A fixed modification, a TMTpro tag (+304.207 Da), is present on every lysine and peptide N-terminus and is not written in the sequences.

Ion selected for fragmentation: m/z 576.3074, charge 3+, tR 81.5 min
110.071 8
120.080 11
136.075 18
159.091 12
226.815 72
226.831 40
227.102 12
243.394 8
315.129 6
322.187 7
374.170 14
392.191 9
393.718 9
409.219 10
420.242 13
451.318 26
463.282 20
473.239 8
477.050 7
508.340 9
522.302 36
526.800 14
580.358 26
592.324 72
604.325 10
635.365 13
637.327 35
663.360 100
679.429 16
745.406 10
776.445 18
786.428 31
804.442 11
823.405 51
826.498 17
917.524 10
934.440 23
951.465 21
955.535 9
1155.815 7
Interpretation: SAEALQWDLSFR
Posterior probability: 0.99
Modified residues: only the fixed ones | Formula: C72[13C]7H120N18[15N]2O23 | Precursor mass error: -0.4 ppm | Intensity explained: 51% | Bond coverage: 9 of 11 | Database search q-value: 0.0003 | Neutral mass: 1725.900 Da | Residues the ladder does not order: S1-A2, F11-R12
Interpreted peaks: {"120.080": "F immonium", "159.091": "W immonium", "322.187": "y2", "392.191": "y3-NH3", "409.219": "y3", "463.282": "b2", "522.302": "y4", "592.324": "b3", "635.365": "a4", "637.327": "y5", "663.360": "b4", "776.445": "b5", "823.405": "y6", "934.440": "y7-NH3", "951.465": "y7"}

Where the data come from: Peptides were produced with trypsin as the protease. Recorded on Orbitrap Fusion Lumos.